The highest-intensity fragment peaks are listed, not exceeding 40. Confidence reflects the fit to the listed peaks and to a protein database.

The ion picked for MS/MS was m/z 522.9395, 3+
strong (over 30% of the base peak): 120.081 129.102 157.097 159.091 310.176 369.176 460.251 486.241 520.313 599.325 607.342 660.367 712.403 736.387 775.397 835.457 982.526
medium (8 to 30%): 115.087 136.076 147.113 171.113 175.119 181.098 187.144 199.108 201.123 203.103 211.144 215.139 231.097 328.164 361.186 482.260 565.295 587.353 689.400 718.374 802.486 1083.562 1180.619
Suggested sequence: GVTEPTFVESPLYK
Confidence: confident
Alternatives: none
PTMs: none
Error: -0.7 ppm
Backbone bonds with an ion: 10 of 13
Source protein: Malate dehydrogenase (SMACR_08400, A0A8S8ZBS2)
Residues: 263-276
Taxon: Sordaria macrospora
Precursor neutral mass: 1565.797 Da
Fragment assignments:
imm(F) 120.081
a2 129.102
imm(Y) 136.076
y1 147.113
b2 157.097
internal PT-CO 171.113
internal PT-H2O 181.098
internal PT 199.108
internal VT 201.123
internal TE-CO 203.103
internal PL 211.144
internal TE 231.097
y2 310.176
b4-H2O 369.176
y4 520.313
y5 607.342
y6-H2O 718.374
y6 736.387
y7 835.457
y8 982.526
y9 1083.562
y10 1180.619

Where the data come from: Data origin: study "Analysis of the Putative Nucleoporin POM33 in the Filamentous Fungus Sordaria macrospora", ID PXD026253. Species: Sordaria macrospora. Sample details: material: mycelium; medium: biomalt maize medium (BMM), liquid; time: 3 days growth; extract: anti-TagRFP-T pulldown, in-gel tryptic digest. Digestion protease: trypsin. Instrument for these spectra: Q Exactive HF. The peak lists were processed by MaxQuant, which moves fragments of known charge to their 1+ m/z.